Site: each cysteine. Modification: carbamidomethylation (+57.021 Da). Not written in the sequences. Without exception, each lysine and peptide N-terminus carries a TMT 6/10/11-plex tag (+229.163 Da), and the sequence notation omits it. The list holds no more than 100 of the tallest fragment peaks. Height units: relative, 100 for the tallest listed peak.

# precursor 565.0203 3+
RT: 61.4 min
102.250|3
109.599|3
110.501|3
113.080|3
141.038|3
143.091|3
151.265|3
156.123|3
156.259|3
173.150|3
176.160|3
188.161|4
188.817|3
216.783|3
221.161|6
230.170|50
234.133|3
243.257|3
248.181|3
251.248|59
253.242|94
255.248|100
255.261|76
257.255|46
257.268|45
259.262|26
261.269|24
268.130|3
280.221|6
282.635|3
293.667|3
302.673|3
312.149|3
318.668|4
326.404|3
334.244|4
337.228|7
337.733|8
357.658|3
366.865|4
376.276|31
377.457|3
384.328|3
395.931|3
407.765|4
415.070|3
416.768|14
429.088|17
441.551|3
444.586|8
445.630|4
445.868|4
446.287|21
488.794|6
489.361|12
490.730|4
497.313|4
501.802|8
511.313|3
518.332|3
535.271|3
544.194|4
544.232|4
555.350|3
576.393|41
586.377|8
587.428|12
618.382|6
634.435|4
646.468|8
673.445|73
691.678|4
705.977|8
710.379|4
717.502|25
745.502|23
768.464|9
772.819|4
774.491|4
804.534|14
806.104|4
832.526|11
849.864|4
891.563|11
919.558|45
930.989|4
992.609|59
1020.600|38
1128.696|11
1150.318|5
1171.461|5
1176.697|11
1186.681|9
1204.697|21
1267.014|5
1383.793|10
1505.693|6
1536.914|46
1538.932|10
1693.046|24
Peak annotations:
- y1, 376.276
- y2, 489.361
- y3, 576.393
- y4, 673.445
- y4(2+), 337.228
- y5, 774.491
- b1, 587.428
- b2(2+), 337.733
- b3, 745.502
- b4, 832.526
- b4(2+), 416.768
- b5, 919.558
- b6, 1020.600
- b8, 1204.697
- b4-H2O(2+), 407.765
- b6-H2O(2+), 501.802
- b8-H2O, 1186.681
- a2, 646.468
- a3, 717.502
- a4, 804.534
- a5, 891.563
- a6, 992.609
- a8, 1176.697
- precursor, 1693.046
- intact tag, 230.170
Call: KSASSTPSIK
ID confidence: 99%
Also possible: none
Calculated mass: 1692.0390 Da | Cleavages seen: 9 of 9 | Precursor neutral mass: 1692.039 Da | Specificity: one end was not made by the enzyme

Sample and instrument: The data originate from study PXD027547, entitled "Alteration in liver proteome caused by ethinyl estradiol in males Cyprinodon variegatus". The sample was sourced from Cyprinodon variegatus. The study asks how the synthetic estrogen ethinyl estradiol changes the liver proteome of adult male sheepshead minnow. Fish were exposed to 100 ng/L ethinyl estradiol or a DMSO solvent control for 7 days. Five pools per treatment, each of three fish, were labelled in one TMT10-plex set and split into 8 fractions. Experimental condition: run type: fraction series; material: liver; sex: male; TMT mix: 5 ethinyl estradiol 100 ng/L pools and 5 solvent control (DMSO) pools; time: 7 days exposure. Protease: trypsin. The measurements were made on LTQ Orbitrap Elite.